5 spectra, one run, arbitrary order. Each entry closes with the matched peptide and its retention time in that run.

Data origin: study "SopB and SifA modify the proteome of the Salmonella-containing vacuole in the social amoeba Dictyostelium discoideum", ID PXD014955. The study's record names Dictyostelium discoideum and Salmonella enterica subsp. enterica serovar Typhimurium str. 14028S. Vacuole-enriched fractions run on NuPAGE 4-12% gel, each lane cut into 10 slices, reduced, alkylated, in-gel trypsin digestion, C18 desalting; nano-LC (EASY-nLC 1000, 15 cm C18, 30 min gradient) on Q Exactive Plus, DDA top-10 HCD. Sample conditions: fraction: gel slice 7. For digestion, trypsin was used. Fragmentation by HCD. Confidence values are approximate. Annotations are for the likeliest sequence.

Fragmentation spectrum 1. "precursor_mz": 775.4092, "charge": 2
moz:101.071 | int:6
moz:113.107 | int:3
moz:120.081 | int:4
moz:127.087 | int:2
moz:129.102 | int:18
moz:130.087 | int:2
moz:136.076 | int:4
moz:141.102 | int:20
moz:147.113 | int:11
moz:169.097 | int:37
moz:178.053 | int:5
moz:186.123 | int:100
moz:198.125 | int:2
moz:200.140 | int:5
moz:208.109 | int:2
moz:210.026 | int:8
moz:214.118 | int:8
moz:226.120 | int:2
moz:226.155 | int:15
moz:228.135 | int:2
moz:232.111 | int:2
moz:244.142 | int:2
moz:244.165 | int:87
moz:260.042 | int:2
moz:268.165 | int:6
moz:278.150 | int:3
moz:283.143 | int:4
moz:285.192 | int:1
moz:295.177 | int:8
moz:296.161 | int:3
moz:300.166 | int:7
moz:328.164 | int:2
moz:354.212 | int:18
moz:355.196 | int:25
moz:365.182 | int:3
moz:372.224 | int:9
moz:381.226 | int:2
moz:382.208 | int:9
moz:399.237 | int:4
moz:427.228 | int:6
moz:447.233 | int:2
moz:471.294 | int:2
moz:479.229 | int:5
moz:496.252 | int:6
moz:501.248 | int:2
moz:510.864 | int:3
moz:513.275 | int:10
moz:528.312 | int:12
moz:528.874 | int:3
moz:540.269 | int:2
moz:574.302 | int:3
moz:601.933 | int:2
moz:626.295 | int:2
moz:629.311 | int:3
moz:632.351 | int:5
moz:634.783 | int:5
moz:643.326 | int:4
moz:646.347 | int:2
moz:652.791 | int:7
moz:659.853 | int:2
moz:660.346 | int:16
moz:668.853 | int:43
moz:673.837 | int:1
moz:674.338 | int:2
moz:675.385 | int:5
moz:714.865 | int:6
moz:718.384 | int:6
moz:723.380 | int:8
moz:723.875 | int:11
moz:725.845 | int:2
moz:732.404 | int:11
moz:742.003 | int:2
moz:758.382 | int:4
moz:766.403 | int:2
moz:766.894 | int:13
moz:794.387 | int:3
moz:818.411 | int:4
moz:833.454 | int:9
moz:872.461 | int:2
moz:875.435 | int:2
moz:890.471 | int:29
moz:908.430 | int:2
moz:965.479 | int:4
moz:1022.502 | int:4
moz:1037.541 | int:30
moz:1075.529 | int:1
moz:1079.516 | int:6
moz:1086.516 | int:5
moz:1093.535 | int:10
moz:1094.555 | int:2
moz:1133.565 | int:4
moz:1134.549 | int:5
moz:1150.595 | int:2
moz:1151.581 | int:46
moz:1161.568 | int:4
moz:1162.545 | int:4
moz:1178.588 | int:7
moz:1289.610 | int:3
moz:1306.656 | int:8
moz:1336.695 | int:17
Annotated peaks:
147.113 → y1
244.165 → y2
372.224 → y3
471.294 → y4
528.312 → y5
675.385 → y6
732.404 → y7
833.454 → y8
890.471 → y9
1037.541 → y10
1151.581 → y11
1336.695 → y12
668.853 → y12²⁺
718.384 → y13²⁺
214.118 → b2
399.237 → b3
513.275 → b4
660.346 → b5
818.411 → b7
875.435 → b8
1022.502 → b9
1079.516 → b10
540.269 → b10²⁺
1178.588 → b11
1306.656 → b12
129.102 → y1-H2O
130.087 → y1-NH3
226.155 → y2-H2O
354.212 → y3-H2O
355.196 → y3-NH3
872.461 → y9-H2O
1133.565 → y11-H2O
1134.549 → y11-NH3
659.853 → y12-H2O²⁺
381.226 → b3-H2O
382.208 → b3-NH3
496.252 → b4-NH3
643.326 → b5-NH3
1161.568 → b11-NH3
1289.610 → b12-NH3
186.123 → a2
632.351 → a5
1150.595 → a11
766.403 → precursor-H2O²⁺
766.894 → precursor-NH3²⁺
198.125 → int. QP-CO
200.140 → int. VQ-CO
226.120 → int. QP
228.135 → int. VQ
285.192 → int. VK(cam)
300.166 → int. K(cam)N
447.233 → int. K(cam)NF
101.071 → imm Q
120.081 → imm F
Candidates: {"NVK(cam)NFGTGFGVQPK": "90%"}
Recorded at 9.9 min

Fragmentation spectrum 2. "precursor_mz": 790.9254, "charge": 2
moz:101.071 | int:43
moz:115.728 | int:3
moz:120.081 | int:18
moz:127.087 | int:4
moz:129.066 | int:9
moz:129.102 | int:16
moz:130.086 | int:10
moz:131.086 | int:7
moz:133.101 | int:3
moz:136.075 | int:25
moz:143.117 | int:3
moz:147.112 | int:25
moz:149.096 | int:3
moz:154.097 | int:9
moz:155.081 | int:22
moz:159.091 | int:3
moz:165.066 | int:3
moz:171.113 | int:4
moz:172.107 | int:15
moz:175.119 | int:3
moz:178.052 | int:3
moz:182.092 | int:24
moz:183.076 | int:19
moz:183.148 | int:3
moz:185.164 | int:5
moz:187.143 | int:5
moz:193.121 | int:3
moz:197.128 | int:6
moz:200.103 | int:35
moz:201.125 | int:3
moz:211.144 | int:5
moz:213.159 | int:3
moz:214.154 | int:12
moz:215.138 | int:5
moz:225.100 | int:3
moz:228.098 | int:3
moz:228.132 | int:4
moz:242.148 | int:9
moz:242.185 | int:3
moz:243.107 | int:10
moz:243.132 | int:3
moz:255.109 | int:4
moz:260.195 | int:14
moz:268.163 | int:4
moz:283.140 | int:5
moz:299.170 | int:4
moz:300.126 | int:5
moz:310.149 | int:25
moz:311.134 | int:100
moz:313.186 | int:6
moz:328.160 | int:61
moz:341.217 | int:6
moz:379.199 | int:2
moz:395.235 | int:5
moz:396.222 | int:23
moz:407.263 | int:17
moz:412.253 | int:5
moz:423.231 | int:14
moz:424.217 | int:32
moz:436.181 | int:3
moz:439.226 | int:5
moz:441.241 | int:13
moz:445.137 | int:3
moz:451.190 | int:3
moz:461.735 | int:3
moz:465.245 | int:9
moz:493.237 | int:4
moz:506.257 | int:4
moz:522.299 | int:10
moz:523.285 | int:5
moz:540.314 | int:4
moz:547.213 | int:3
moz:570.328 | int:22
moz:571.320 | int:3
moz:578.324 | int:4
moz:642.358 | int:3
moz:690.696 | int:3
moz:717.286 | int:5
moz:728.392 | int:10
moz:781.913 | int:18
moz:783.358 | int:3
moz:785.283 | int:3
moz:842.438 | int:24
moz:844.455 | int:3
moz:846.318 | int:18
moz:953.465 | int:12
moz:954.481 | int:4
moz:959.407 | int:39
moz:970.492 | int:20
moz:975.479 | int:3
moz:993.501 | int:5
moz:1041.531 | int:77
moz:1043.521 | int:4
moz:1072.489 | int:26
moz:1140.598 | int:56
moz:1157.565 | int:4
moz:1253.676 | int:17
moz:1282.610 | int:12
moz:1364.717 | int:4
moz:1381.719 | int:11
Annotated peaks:
147.112 → y1
260.195 → y2
407.263 → y3
570.328 → y4
728.392 → y6
842.438 → y7
970.492 → y8
1041.531 → y9
1140.598 → y10
1253.676 → y11
1381.719 → y12
200.103 → b2
328.160 → b3
441.241 → b4
540.314 → b5
129.102 → y1-H2O
130.086 → y1-NH3
242.185 → y2-H2O
953.465 → y8-NH3
1364.717 → y12-NH3
182.092 → b2-H2O
183.076 → b2-NH3
310.149 → b3-H2O
311.134 → b3-NH3
423.231 → b4-H2O
424.217 → b4-NH3
522.299 → b5-H2O
523.285 → b5-NH3
993.501 → b10-H2O
1157.565 → b11-NH3
101.071 → a1
172.107 → a2
781.913 → precursor-H2O²⁺
143.117 → int. VA-CO
171.113 → int. VA
185.164 → int. IV-CO
213.159 → int. IV
214.154 → int. QI-CO
242.148 → int. QI
243.107 → int. QN
299.170 → int. VAQ
313.186 → int. AQI
341.217 → int. QIV
412.253 → int. AQIV
436.181 → int. NSAY
120.081 → imm F
136.075 → imm Y
Candidates: {"QAQIVAQNSAYFLK": "99%"}
Recorded at 14.2 min

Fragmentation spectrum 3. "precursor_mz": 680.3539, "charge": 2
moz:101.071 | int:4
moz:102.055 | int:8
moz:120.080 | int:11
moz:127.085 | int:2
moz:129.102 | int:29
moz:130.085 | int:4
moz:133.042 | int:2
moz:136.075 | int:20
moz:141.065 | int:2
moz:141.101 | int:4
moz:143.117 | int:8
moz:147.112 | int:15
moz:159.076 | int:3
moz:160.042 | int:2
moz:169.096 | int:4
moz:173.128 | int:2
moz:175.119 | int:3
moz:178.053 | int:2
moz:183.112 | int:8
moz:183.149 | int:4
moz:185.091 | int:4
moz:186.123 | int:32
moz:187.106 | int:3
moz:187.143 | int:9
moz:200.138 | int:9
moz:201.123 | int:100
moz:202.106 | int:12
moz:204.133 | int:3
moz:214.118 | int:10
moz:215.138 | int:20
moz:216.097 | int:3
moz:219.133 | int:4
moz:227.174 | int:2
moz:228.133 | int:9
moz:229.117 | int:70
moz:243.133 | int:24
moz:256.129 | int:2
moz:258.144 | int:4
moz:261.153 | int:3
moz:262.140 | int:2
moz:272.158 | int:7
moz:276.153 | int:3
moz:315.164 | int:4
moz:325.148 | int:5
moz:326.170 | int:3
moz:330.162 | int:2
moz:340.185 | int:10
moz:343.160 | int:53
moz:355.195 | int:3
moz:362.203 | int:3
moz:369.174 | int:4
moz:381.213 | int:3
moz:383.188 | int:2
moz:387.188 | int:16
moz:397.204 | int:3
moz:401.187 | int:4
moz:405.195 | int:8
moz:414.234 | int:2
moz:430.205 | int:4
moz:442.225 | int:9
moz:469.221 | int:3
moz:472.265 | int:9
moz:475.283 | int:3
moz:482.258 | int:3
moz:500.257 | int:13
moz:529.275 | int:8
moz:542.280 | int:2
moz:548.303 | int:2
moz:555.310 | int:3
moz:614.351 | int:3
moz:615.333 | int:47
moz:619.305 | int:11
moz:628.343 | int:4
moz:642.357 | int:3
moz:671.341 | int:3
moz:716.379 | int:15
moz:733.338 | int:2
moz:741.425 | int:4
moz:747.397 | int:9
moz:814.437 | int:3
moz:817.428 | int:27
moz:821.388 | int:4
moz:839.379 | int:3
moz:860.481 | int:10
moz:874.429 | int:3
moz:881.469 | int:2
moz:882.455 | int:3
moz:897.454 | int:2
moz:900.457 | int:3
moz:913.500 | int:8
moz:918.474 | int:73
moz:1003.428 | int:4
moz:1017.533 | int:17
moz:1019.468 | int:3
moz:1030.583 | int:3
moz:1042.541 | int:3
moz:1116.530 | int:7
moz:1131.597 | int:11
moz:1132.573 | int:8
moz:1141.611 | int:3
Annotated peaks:
147.112 → y1
276.153 → y2
405.195 → y3
615.333 → y5
716.379 → y6
817.428 → y7
918.474 → y8
1017.533 → y9
1131.597 → y10
229.117 → b2
343.160 → b3
442.225 → b4
129.102 → y1-H2O
130.085 → y1-NH3
258.144 → y2-H2O
387.188 → y3-H2O
900.457 → y8-H2O
325.148 → b3-H2O
201.123 → a2
315.164 → a3
414.234 → a4
671.341 → precursor-H2O²⁺
186.123 → int. NV-CO
200.138 → int. LN-CO
214.118 → int. NV
215.138 → int. IQ(deam)-CO
228.133 → int. LN
243.133 → int. IQ(deam)
340.185 → int. PIQ(deam)
102.055 → imm E
Candidates: {"DLNVTTTPIQ(deam)EK": "99%"}
Recorded at 11.8 min

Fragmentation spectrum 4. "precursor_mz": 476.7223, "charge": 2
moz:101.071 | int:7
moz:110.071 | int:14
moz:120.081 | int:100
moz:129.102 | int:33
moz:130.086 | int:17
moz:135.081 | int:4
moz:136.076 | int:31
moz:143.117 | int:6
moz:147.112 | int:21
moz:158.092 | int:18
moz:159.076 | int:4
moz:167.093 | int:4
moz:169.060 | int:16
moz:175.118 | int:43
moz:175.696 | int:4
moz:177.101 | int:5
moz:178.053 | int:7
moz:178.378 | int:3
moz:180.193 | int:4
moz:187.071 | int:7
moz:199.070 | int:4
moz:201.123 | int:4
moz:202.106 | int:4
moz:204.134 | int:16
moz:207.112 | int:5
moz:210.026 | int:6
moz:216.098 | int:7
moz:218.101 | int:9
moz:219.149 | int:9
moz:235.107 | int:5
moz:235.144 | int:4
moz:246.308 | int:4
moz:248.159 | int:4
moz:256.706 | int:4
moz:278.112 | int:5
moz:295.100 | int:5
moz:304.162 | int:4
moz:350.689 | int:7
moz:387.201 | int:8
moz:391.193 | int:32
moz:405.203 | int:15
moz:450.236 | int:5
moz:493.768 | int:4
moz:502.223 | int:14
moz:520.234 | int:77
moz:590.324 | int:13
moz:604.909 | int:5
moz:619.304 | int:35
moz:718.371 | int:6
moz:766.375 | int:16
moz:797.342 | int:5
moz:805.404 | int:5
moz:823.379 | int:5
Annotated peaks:
175.118 → y1
304.162 → y2
391.193 → y3
520.234 → y4
619.304 → y5
766.375 → y6
187.071 → b2
158.092 → y1-NH3
502.223 → y4-H2O
169.060 → b2-H2O
159.076 → a2
120.081 → imm F
Candidates: {"EGFVESQ(deam)R": "99%"}
Recorded at 6.9 min

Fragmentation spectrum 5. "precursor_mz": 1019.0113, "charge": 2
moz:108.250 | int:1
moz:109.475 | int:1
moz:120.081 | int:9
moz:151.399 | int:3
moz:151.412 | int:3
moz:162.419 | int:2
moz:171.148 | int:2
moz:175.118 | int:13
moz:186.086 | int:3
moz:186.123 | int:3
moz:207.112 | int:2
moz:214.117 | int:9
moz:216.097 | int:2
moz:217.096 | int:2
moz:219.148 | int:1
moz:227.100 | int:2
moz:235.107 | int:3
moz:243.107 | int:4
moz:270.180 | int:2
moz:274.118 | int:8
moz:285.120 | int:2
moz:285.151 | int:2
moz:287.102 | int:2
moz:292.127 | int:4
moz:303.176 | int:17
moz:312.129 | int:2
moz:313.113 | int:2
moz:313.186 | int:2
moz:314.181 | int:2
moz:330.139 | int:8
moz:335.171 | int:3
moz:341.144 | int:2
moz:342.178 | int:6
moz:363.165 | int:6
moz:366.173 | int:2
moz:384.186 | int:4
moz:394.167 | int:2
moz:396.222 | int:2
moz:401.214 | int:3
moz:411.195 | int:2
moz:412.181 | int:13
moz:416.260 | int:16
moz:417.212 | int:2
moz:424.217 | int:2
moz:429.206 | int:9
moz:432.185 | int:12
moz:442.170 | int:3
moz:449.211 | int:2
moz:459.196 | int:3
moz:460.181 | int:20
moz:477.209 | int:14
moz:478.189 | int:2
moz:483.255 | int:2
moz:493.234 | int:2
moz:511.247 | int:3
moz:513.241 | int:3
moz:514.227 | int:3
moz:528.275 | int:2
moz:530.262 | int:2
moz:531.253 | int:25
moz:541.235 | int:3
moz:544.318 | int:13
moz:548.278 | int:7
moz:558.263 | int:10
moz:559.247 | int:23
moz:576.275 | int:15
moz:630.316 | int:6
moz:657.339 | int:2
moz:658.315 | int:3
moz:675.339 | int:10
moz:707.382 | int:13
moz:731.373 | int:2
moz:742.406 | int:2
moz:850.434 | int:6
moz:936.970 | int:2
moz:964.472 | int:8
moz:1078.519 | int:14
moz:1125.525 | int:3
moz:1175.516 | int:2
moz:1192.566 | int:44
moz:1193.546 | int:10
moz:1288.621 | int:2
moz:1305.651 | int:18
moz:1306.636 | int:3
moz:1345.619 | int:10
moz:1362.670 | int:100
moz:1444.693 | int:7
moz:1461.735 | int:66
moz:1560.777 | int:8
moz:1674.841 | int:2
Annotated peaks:
175.118 → y1
303.176 → y2
416.260 → y3
544.318 → y4
707.382 → y5
850.434 → y6
964.472 → y7
1078.519 → y8
1192.566 → y9
1305.651 → y10
1362.670 → y11
1461.735 → y12
731.373 → y12²⁺
1674.841 → y14
235.107 → b2
292.127 → b3
363.165 → b4
477.209 → b5
576.275 → b6
675.339 → b7
1288.621 → y10-NH3
936.970 → y17-NH3²⁺
217.096 → b2-H2O
274.118 → b3-H2O
459.196 → b5-H2O
460.181 → b5-NH3
558.263 → b6-H2O
559.247 → b6-NH3
657.339 → b7-H2O
658.315 → b7-NH3
207.112 → a2
335.171 → a4
449.211 → a5
548.278 → a6
186.086 → int. AN
186.123 → int. NV-CO
214.117 → int. NV
216.097 → int. SGA
243.107 → int. GAN
270.180 → int. VGL
313.186 → int. NVV
330.139 → int. SGAN
342.178 → int. LNN
120.081 → imm F
Candidates: {"FSGANVVGLNNNE(me)YQIQR": "90%"}
Recorded at 15.4 min